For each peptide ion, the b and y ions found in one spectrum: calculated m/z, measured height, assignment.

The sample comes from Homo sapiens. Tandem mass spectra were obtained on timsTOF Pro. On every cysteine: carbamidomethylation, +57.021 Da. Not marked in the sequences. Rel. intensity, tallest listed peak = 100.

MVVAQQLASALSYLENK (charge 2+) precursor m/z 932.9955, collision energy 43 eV
<peaks>
{231.116, 51.8} = b2
{330.185, 68.1} = b3
{390.198, 34.3} = y3
{503.282, 76.5} = y4
{529.280, 58.4} = b5
{657.339, 100.0} = b6
{666.346, 44.6} = y5
{753.378, 97.6} = y6
{770.423, 48.8} = b7
{841.460, 29.5} = b8
{866.462, 62.1} = y7
{937.499, 51.8} = y8
{999.529, 34.3} = b10
{1024.531, 52.4} = y9
{1095.568, 33.1} = y10
{1208.652, 18.1} = y11
{1336.711, 19.3} = y12
{1464.769, 50.6} = y13
</peaks>

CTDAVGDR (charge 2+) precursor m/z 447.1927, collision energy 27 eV
<peaks>
{347.167, 47.8} = y3
{377.113, 91.3} = b3
{446.236, 80.0} = y4
{517.273, 43.5} = y5
{632.300, 100.0} = y6
{733.348, 65.2} = y7
</peaks>

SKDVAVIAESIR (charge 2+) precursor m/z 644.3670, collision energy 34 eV
<peaks>
{331.161, 12.4} = b3
{501.267, 40.9} = b5
{575.315, 40.0} = y5
{600.335, 31.6} = b6
{688.399, 100.0} = y6
{787.467, 31.1} = y7
{858.504, 18.2} = y8
{913.499, 25.8} = b9
{957.573, 47.1} = y9
{1072.600, 48.4} = y10
</peaks>

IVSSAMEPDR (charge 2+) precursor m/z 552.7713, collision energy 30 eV
<peaks>
{387.199, 60.4} = y3
{647.282, 48.3} = y5
{718.319, 41.6} = y6
{805.351, 70.5} = y7
{892.383, 100.0} = y8
{991.451, 35.6} = y9
</peaks>

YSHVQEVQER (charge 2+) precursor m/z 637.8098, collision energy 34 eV
<peaks>
{388.162, 100.0} = b3
{432.220, 65.6} = y3
{487.230, 42.0} = b4
{531.289, 70.7} = y4
{660.331, 47.8} = y5
{744.331, 42.7} = b6
{788.390, 49.0} = y6
{887.458, 47.8} = y7
{1024.517, 41.4} = y8
{1111.549, 70.7} = y9
</peaks>